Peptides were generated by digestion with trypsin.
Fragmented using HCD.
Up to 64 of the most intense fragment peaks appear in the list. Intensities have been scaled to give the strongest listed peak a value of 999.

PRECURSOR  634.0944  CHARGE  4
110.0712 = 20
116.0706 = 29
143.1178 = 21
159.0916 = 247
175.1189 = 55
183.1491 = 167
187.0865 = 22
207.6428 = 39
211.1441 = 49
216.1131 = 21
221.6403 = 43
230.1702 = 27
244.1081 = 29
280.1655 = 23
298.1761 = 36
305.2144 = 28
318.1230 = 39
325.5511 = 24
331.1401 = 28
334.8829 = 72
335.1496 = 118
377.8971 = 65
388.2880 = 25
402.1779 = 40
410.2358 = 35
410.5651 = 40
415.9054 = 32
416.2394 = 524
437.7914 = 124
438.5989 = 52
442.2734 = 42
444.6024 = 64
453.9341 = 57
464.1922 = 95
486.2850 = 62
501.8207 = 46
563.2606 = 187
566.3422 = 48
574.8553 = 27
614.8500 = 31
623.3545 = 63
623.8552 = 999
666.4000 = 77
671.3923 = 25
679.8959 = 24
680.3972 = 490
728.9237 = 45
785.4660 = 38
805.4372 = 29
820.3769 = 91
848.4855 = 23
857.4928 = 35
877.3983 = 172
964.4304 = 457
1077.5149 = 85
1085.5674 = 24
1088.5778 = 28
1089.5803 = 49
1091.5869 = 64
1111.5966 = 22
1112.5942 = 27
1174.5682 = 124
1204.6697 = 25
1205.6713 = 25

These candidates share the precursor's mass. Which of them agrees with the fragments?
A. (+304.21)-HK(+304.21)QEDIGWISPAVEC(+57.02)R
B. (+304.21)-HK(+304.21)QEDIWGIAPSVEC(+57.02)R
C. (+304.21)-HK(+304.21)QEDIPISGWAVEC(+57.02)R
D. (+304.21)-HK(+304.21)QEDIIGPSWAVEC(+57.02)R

C - (+304.21)-HK(+304.21)QEDIPISGWAVEC(+57.02)R.

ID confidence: 99%
Ion assignments: 110.0712 -> imm H, 159.0916 -> imm W, 175.1189 -> y1, 183.1491 -> int IP-CO, 211.1441 -> int IP, 216.1131 -> int GW-CO, 221.6403 -> b1²⁺, 244.1081 -> int GW, 280.1655 -> int PIS-H2O, 298.1761 -> int PIS, 305.2144 -> whole tag, 318.1230 -> y2-NH3, 331.1401 -> int SGW, 334.8829 -> b3³⁺, 335.1496 -> y2, 377.8971 -> b4³⁺, 402.1779 -> y6-NH3²⁺, 416.2394 -> b5³⁺, 437.7914 -> b2²⁺, 442.2734 -> b1, 453.9341 -> b6³⁺, 464.1922 -> y3, 486.2850 -> b7³⁺, 501.8207 -> b3²⁺, 563.2606 -> y4, 566.3422 -> b4²⁺, 614.8500 -> b5-H2O²⁺, 623.8552 -> b5²⁺, 671.3923 -> b6-H2O²⁺, 680.3972 -> b6²⁺, 728.9237 -> b7²⁺, 785.4660 -> b8²⁺, 805.4372 -> int K(+304.21)QED, 820.3769 -> y6, 848.4855 -> b10-H2O²⁺, 857.4928 -> b10²⁺, 877.3983 -> y7, 964.4304 -> y8, 1077.5149 -> y9, 1091.5869 -> b14-NH3²⁺, 1174.5682 -> y10